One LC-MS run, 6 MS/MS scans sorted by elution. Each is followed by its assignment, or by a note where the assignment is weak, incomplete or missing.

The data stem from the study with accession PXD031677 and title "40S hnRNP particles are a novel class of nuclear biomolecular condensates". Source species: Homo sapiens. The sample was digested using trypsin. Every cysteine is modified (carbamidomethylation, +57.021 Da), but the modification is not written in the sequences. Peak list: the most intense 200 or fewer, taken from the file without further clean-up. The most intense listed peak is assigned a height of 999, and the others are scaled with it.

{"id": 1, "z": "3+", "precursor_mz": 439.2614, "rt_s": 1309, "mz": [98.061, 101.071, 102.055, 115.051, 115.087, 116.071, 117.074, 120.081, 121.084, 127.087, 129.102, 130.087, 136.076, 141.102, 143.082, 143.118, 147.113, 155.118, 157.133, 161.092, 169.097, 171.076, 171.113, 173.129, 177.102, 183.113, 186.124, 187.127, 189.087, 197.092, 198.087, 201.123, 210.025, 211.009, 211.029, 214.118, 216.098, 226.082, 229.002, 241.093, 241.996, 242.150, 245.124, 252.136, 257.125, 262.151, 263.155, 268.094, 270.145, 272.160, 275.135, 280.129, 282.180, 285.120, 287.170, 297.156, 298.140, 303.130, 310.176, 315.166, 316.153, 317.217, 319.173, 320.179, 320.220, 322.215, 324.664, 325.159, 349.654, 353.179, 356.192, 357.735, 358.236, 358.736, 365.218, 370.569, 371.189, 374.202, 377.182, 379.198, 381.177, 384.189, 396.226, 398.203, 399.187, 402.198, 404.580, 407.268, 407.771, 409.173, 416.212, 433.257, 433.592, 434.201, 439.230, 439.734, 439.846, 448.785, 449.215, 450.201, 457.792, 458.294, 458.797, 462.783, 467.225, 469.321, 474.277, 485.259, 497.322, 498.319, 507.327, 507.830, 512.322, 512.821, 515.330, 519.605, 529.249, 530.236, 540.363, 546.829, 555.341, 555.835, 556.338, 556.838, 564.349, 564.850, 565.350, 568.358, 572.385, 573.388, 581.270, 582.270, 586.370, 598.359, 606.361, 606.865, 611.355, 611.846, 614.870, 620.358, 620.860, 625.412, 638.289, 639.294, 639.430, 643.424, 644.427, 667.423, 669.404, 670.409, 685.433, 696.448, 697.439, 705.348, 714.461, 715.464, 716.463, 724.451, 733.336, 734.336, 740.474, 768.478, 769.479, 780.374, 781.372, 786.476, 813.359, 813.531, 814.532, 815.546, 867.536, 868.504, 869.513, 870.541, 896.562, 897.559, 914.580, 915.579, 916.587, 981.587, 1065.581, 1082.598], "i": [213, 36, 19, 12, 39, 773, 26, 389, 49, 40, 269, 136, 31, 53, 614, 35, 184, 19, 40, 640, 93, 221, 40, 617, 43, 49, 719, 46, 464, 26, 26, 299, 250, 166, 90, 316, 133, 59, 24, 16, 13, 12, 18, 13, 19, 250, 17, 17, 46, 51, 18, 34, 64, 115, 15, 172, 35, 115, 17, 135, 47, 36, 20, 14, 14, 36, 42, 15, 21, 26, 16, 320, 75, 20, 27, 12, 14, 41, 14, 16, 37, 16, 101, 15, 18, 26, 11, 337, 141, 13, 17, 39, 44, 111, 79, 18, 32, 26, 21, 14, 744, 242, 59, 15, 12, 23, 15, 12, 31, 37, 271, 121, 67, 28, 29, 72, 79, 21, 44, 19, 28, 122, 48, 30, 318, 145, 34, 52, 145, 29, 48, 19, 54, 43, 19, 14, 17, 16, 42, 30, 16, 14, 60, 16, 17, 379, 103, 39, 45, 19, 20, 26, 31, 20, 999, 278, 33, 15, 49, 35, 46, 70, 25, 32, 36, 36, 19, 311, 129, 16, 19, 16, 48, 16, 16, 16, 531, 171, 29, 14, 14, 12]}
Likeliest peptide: STNVTVAAAR(+28.03)GIK
Match confidence: 85%
Other possibilities: none in contention
Ions assigned: y7 = 714.461; y9++ = 457.792; int(NV-CO) = 186.124; a2 = 161.092; int(VT-CO) = 173.129; int(AA) = 143.082; y9 = 914.580; b2 = 189.087; y6 = 643.424; y8++ = 407.268; y7++ = 357.735; y11++ = 564.349; int(NV) = 214.118; y8 = 813.531; int(VT) = 201.123; y7 isotope = 715.464; y10++ = 507.327; y1-H2O = 129.102; y9++ isotope = 458.294; b2-H2O = 171.076; y1 = 147.113; int(TNV-H2O) = 297.156; y9 isotope = 915.579; y5 = 572.385; y11++ isotope = 564.850; y8++ isotope = 407.771; y1-NH3 = 130.087; int(TNV) = 315.166; int(TN) = 216.098; y8 isotope = 814.532; y11-NH3++ = 555.835; y10++ isotope = 507.830; b3-H2O = 285.120; b3 = 303.130; y6 isotope = 644.427; y7++ isotope = 358.236; y9++ 2nd isotope = 458.797; int(TVA) = 272.160; int(VT-H2O) = 183.113; y11-NH3++ isotope = 556.338; int(NV-CO) isotope = 187.127; prec-H2O+++ isotope = 433.592; y12++ = 614.870; a4 = 374.202; int(VA) = 171.113; int(AA-CO) = 115.087; prec-H2O+++ = 433.257; y10-H2O++ = 498.319; y6++ = 322.215; y3 = 317.217; int(VA-CO) = 143.118; y11++ 2nd isotope = 565.350; y7 2nd isotope = 716.463; y7-NH3 = 697.439; y11-NH3++ 2nd isotope = 556.838; y5 isotope = 573.388; y9 2nd isotope = 916.587; y11-H2O++ = 555.341; y9-H2O++ = 448.785; b4 = 402.198; int(TN-H2O) = 198.087; y7++ 2nd isotope = 358.736; y12-NH3++ = 606.361; a3 = 275.135; int(TNVT) = 416.212; b4-H2O = 384.189; y9-NH3 = 897.559; y9-H2O = 896.562; y12-NH3++ isotope = 606.865; int(VAA) = 242.150

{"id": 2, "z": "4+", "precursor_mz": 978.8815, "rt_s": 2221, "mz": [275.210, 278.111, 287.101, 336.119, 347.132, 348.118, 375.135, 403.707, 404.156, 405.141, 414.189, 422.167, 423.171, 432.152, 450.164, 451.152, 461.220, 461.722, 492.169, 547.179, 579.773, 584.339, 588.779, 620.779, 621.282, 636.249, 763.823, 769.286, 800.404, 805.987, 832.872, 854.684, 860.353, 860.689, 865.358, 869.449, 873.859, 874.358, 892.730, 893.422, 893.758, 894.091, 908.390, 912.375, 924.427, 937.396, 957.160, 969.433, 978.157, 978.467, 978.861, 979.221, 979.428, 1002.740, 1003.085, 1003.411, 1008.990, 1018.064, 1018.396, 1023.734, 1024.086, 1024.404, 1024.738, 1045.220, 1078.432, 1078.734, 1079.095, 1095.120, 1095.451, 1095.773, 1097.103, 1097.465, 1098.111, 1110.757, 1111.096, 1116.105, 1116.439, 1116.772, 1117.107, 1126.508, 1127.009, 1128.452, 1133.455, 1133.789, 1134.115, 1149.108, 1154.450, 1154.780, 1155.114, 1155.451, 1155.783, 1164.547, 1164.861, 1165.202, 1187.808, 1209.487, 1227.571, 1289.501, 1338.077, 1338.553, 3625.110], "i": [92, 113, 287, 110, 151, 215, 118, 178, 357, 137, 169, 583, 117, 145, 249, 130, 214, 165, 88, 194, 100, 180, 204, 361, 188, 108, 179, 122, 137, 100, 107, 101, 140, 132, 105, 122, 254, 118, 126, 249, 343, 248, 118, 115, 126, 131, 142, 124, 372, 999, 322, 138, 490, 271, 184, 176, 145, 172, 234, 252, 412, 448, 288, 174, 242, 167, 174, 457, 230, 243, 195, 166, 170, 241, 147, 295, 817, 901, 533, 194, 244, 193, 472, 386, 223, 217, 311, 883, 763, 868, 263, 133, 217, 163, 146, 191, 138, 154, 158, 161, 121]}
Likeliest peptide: GGDGYDGGYGGFDDYGGYNNYGYGNDGFDDRM(+15.99)RDGR isolated at M+2
Match confidence: 85%
Other possibilities: none in contention
Ions assigned: y30+++ 2nd isotope = 1116.772; y31+++ isotope = 1154.780; y31+++ 3rd isotope = 1155.451; y30+++ isotope = 1116.439; y31+++ 2nd isotope = 1155.114; a5 = 422.167; y30+++ 3rd isotope = 1117.107; y10++ = 620.779; y31+++ = 1154.450; y30+++ = 1116.105; b4 = 287.101; y15++ = 873.859; y27+++ = 1023.734; b5 = 450.164; y7++ = 461.220; y10-CH4SO++ = 588.779; y29+++ = 1097.103; b6-H2O = 547.179; y10++ isotope = 621.282; y13++ = 763.823; y6++ = 403.707; y10+++ = 414.189; y7++ isotope = 461.722; y11-NH3 = 1338.553; b5-H2O = 432.152; y15++ isotope = 874.358; a5 isotope = 423.171; int(DGY) = 336.119; y15-NH3++ = 865.358

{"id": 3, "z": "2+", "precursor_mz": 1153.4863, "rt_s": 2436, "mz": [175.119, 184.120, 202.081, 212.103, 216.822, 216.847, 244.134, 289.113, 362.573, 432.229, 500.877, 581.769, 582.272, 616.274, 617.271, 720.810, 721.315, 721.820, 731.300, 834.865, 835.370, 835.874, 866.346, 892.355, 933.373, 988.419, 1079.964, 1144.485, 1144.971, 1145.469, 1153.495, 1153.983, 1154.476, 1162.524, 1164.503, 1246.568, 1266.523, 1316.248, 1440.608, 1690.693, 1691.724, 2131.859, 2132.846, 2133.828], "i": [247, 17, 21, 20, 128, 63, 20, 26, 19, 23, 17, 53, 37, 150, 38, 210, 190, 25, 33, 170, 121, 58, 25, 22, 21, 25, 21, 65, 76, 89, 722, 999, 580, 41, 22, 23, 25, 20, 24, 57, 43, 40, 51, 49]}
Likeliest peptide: SNSSFDLDYDFQRDYYDR
Match confidence: 90%
Other possibilities: none in contention
Ions assigned: y1 = 175.119; y10++ = 720.810; y10++ isotope = 721.315; y12++ = 834.865; y4 = 616.274; y12++ isotope = 835.370; prec-NH3++ isotope = 1145.469; prec-NH3++ = 1144.971; prec-H2O++ = 1144.485; y12++ 2nd isotope = 835.874; b14 = 1690.693; b17 isotope = 2132.846; y8 = 1162.524; b17 = 2131.859; y5 = 731.300; b3 = 289.113; b8 = 866.346; y10++ 2nd isotope = 721.820; y10 = 1440.608; b2 = 202.081

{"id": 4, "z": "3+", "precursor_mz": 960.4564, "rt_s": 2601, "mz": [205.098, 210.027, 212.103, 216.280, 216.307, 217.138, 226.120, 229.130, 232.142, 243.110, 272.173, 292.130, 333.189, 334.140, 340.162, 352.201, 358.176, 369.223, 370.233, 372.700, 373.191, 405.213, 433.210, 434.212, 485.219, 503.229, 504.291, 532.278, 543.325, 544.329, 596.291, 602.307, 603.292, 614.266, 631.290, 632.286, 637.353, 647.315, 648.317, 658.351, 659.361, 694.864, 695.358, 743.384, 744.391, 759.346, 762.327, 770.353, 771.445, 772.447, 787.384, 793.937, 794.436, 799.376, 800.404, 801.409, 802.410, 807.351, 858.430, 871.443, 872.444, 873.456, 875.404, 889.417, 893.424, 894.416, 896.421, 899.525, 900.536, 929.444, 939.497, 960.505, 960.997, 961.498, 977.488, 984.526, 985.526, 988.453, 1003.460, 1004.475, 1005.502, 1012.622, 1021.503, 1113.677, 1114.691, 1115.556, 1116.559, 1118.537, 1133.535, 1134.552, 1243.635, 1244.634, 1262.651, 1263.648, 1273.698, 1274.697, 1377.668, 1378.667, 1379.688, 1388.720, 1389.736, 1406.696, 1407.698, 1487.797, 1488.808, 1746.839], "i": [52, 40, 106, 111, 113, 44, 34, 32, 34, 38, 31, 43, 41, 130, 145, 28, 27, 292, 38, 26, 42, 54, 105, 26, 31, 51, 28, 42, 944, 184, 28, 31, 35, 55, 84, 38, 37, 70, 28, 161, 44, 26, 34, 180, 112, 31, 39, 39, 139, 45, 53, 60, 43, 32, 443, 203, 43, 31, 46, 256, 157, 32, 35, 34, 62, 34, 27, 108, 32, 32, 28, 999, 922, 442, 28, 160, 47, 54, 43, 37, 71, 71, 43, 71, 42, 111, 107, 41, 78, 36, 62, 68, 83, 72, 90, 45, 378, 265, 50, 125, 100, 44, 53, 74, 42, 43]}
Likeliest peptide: MLQTQNAAFQPN(+0.98)QYQMLAGPGGYPPR
Match confidence: 50%
Other possibilities: MLQTQNAAFQPNQ(+0.98)YQMLAGPGGYPPR (40%)
Localization is not certain.
Ions assigned (best match): y8 = 800.404; y3 = 369.223; y9 = 871.443; y8 isotope = 801.409; y7 = 743.384; y10 = 984.526; y9 isotope = 872.444; y7 isotope = 744.391; y11 = 1115.556; y11 isotope = 1116.559; int(GPG) = 212.103; b10 = 1133.535; b9 = 1005.502; y12 isotope = 1244.634; y12 = 1243.635; b9-NH3 = 988.453; b7 = 787.384; y13 isotope = 1407.698; y10 isotope = 985.526; b8 = 858.430; y13 = 1406.696; a2 = 217.138; y8 2nd isotope = 802.410; y16 = 1746.839; b3 = 373.191; y4 = 532.278; b7-NH3 = 770.353; int(AGP) = 226.120; y17-NH3++ = 929.444; y2 = 272.173; b5 = 602.307; y3-NH3 = 352.201; a9 = 977.488; int(YPP) = 358.176

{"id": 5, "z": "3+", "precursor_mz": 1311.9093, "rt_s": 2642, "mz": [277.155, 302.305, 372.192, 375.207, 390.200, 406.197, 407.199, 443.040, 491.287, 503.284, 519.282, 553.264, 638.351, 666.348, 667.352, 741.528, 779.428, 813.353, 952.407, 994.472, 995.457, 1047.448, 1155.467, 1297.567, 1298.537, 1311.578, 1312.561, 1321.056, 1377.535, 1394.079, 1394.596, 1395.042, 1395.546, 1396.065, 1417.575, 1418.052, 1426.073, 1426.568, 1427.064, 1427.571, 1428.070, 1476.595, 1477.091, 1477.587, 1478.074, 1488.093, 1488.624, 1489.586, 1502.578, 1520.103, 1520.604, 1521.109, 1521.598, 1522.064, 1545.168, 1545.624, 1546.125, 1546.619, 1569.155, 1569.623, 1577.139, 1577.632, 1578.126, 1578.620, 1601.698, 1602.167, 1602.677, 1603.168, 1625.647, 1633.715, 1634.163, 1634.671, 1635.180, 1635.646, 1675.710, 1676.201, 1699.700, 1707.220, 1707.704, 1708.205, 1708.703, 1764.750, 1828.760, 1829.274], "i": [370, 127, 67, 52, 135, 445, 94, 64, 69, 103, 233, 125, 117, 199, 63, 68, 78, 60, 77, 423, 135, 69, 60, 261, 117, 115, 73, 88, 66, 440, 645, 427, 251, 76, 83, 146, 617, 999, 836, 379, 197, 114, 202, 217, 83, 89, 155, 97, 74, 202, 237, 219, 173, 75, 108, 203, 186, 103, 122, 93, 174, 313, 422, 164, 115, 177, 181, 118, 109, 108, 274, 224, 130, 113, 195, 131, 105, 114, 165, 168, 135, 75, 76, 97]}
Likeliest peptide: YIELFLNSTPGGGSGM(+15.99)GGSGMGGYGRDGMDNQGGYGSVGR isolated at M+2
Match confidence: 45%
Other possibilities: YIELFLNSTPGGGSGMGGSGM(+15.99)GGYGRDGMDNQGGYGSVGR isolated at M+2 (40%)
Localization is not certain.
Ions assigned (best match): y31++ isotope = 1426.568; y31++ 2nd isotope = 1427.064; y31++ = 1426.073; b3 = 406.197; y31-CH4SO++ = 1394.079; y10 = 994.472; y34++ 2nd isotope = 1578.126; y31++ 3rd isotope = 1427.571; b2 = 277.155; y34++ isotope = 1577.632; y13 = 1297.567; y33++ isotope = 1520.604; b4 = 519.282; y33++ 2nd isotope = 1521.109; y32++ 2nd isotope = 1477.587; y32++ isotope = 1477.091; y33++ = 1520.103; b5 = 666.348; y34++ = 1577.139; y34++ 3rd isotope = 1578.620; int(ELF) = 390.200; a5 = 638.351; y32++ = 1476.595; y36++ = 1707.220; y35++ = 1633.715; int(IELF) = 503.284; b3 isotope = 407.199; y31-NH3++ = 1417.575; b6 = 779.428; y18-NH3 = 1828.760; a4 = 491.287; int(ELF-H2O) = 372.192; y30++ = 1377.535; b5 isotope = 667.352; y16++ = 813.353

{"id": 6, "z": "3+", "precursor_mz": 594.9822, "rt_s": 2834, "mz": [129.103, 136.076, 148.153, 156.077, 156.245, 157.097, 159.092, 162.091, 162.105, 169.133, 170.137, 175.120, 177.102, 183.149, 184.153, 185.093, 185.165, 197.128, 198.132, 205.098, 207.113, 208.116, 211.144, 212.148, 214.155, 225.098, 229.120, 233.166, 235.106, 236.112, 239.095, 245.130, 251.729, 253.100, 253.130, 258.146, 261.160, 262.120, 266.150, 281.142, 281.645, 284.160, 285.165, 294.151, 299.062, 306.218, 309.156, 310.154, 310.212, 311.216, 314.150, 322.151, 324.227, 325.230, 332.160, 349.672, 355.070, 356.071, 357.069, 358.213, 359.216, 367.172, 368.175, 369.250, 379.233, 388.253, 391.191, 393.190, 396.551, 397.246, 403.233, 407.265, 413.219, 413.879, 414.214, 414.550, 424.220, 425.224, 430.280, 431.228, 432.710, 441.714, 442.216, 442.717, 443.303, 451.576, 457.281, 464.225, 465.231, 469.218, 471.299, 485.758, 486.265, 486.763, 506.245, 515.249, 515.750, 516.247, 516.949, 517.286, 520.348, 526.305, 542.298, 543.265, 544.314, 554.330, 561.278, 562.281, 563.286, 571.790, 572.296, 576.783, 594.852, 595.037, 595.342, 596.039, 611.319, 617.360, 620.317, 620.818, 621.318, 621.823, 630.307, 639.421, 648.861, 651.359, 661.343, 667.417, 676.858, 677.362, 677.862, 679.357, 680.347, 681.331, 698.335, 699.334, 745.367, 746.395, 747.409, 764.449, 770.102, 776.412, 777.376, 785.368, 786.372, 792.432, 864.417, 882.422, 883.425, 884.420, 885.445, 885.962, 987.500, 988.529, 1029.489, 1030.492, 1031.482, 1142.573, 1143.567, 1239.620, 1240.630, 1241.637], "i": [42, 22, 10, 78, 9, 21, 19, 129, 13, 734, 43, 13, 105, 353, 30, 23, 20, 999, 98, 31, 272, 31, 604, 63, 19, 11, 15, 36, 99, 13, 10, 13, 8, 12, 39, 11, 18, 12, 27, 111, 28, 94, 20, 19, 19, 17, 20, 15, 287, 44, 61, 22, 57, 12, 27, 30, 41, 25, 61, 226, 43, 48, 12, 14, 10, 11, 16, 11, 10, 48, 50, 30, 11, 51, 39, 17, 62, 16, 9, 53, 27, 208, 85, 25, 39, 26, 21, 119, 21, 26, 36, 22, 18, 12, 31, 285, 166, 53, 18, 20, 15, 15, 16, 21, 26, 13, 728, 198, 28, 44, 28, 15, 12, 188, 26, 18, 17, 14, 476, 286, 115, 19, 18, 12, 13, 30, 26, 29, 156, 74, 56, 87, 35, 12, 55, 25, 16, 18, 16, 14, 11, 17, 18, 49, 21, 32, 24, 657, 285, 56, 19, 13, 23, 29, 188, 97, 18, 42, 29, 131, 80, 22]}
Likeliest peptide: unknown